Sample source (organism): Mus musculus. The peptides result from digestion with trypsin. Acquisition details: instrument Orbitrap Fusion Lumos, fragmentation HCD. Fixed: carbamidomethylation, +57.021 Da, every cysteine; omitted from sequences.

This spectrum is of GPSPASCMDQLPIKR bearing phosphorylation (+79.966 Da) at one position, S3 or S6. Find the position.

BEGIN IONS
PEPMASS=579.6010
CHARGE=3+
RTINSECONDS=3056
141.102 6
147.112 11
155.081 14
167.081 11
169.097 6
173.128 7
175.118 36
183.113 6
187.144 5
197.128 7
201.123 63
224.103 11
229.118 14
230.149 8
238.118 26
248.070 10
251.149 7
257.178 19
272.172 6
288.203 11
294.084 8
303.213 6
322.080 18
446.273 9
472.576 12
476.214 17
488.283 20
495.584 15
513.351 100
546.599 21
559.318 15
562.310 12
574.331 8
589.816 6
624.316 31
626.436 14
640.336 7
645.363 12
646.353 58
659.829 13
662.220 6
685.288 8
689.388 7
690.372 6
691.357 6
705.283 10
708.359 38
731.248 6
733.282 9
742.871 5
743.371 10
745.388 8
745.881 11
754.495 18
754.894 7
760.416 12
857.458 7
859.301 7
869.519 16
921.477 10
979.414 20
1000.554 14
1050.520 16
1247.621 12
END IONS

The evidence from b3 at 322.080, y10^2+ at 624.316 and y12^2+ at 708.359 fits S3 and not S6. The site is S3, that is, GPS(ph)PASCMDQLPIKR.

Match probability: 0.99
Assigned peaks:
155.081 → b2
175.118 → y1
224.103 → b3-H3PO4
257.178 → y4^2+
294.084 → a3
303.213 → y2
322.080 → b3
472.576 → y12^3+
513.351 → y4
624.316 → y10^2+
626.436 → y5
659.829 → y11^2+
708.359 → y12^2+
742.871 → y13-H3PO4^2+
754.495 → y6
869.519 → y7
1000.554 → y8
1247.621 → y10